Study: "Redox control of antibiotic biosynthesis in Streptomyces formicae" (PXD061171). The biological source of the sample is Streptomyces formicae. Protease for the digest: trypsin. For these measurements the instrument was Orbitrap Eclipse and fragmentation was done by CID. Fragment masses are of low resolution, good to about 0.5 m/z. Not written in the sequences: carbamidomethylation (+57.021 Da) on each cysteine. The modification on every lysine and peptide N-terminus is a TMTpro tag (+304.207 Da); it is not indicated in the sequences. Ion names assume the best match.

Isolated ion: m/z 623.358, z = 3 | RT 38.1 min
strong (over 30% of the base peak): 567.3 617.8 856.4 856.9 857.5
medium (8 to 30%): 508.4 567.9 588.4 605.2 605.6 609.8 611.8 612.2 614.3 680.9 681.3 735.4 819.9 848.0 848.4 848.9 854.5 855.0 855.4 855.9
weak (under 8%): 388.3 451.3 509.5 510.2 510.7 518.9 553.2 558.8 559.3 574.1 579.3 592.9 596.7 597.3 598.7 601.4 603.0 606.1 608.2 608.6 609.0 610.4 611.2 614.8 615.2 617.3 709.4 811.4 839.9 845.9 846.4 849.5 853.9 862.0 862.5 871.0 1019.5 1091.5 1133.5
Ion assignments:
m/z 451.3: y1
m/z 508.4: y2
m/z 735.4: y4
m/z 1019.5: b7
m/z 1133.5: b8
m/z 567.3: b8++
m/z 681.3: b10++
m/z 709.4: b11++
m/z 609.8: y9-NH3++ or y9-H2O++
m/z 509.5: y2 isotope
Candidates:
* RTAGNTNNLNGK [90%]
Molecular formula: C65[13C]14H136N22[15N]4O25; Calculated monoisotopic mass: 1867.0521 Da; Matched intensity: 16%; Backbone bonds with an ion: 4 of 11; Measured neutral mass: 1867.052 Da